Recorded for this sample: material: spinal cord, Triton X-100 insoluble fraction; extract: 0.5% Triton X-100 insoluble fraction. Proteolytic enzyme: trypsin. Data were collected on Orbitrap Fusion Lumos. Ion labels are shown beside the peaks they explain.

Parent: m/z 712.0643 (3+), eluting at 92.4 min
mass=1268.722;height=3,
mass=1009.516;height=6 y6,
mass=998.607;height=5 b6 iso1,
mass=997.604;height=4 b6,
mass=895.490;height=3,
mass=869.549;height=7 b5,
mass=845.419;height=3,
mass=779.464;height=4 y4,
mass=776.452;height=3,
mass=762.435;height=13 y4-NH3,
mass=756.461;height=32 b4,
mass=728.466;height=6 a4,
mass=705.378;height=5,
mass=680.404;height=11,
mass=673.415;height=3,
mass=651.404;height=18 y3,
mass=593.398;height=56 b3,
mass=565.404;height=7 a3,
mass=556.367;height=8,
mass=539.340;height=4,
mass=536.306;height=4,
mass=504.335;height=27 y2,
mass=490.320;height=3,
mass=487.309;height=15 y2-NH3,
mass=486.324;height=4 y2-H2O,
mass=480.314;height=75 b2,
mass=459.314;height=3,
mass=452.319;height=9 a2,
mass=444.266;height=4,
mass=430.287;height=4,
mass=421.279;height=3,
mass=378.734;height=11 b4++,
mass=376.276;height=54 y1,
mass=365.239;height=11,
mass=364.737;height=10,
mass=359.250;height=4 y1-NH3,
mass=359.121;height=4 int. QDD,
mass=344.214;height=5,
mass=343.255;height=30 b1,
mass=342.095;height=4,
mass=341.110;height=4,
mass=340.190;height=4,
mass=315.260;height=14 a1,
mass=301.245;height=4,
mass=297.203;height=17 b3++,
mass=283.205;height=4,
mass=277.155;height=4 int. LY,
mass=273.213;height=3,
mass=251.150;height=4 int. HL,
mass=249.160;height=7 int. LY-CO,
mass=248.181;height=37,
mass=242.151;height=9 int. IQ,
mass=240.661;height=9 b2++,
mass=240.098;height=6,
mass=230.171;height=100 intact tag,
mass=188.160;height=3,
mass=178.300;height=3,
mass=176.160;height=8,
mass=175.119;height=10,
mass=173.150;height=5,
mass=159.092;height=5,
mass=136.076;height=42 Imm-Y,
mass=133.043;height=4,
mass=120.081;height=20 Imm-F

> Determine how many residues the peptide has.
Number of residues: 13.

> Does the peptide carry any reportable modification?
Affirmative: a TMT 6/10/11-plex tag on the N-terminus and a TMT 6/10/11-plex tag on K13.

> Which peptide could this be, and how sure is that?
(+229.16)-IHLYIQQDDQFQK(+229.16)
Confidence: secure